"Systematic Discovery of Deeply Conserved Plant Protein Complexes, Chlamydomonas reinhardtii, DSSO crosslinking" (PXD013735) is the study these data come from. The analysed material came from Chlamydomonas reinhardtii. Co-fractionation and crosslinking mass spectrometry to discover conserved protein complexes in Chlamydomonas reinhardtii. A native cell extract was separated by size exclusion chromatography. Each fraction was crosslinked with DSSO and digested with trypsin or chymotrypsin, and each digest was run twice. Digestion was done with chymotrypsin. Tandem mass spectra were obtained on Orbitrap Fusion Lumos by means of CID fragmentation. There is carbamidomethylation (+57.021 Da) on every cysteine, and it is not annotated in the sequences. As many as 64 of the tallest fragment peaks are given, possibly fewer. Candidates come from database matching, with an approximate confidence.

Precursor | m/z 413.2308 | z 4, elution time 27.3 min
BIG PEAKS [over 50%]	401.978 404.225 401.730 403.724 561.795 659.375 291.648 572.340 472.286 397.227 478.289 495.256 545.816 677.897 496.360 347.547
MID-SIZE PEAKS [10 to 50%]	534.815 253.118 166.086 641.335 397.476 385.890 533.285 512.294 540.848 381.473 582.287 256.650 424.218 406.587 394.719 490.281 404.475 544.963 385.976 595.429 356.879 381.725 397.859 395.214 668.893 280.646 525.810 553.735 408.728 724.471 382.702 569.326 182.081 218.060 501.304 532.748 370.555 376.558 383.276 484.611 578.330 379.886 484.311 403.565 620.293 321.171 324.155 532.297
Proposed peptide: GCTIKPKLGLSAKNY
Probability correct: 99%
Competing matches: -
Theoretical neutral mass: 1648.8971 Da
Precursor mass error: -1.8 ppm
Share of listed intensity explained: 28%
Backbone bonds with an ion: 7 of 14
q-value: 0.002
Protein: Ribulose bisphosphate carboxylase large chain (rbcL, P00877)
Position in protein: 171-185
Organism: Chlamydomonas reinhardtii
Measured neutral mass: 1648.894 Da
Order not fixed by the main ion series: G1-C2, T3-K5, P6-L10
Fragment assignments: y5 2+ at 291.648; y13 3+ at 478.289; y4 at 495.256; y10 2+ at 545.816; b13 2+ at 677.897; b10 2+ at 534.815; b11 3+ at 385.890; y5 at 582.287; y3 at 424.218; b14 3+ at 490.281; b10 3+ at 356.879; b13-H2O 2+ at 668.893; b5 2+ at 280.646; b10-H2O 2+ at 525.810; p-H2O 4+ at 408.728; b11-H2O 2+ at 569.326; y1 at 182.081; b2 at 218.060; b11 2+ at 578.330